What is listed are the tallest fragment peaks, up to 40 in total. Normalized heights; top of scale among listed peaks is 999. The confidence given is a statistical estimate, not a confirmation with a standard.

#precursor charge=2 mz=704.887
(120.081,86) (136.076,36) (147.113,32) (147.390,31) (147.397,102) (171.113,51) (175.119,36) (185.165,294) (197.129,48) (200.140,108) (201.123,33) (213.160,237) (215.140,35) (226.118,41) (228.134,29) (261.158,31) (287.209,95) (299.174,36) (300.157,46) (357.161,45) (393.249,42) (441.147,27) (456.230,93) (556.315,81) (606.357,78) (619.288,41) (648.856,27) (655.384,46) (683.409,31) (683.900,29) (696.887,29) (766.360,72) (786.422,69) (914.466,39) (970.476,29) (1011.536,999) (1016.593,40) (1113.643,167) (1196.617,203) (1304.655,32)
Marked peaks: 147.113 y1 | 393.249 y3 | 556.315 y4 | 655.384 y5 | 786.422 y6 | 1011.536 y8 | 1196.617 y10 | 213.160 b2 | 185.165 a2 | 171.113 internal LG | 226.118 internal QP | 299.174 internal LGQ | 357.161 internal PQM | 456.230 internal PQMV | 619.288 internal PQMVY | 766.360 internal PQMVYF | 120.081 imm(F) | 136.076 imm(Y)
Sequence: VLGQPQMVYFVK
Confidence in the match: 0.99
Could also be: none close
Monoisotopic mass: 1407.7584 Da
Bonds covered: 7 of 11
Measured neutral mass: 1407.759 Da
Residues the ladder does not order: V1-L2, G3-Q4, P5-Q6, F10-V11

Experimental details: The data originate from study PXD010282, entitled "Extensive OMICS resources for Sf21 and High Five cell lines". Species in the dataset: Spodoptera frugiperda and Trichoplusia ni. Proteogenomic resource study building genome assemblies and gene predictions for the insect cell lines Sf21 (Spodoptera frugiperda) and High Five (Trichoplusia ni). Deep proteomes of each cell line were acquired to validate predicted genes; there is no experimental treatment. Recorded for this sample: strain: High Five; material: cells; extract: tryptic peptides, high pH reversed-phase prefractionated; method: MaxQuant Andromeda peak list, HCD FTMS. Cleaved with trypsin. The software merged each recognised isotope cluster into one peak at charge 1.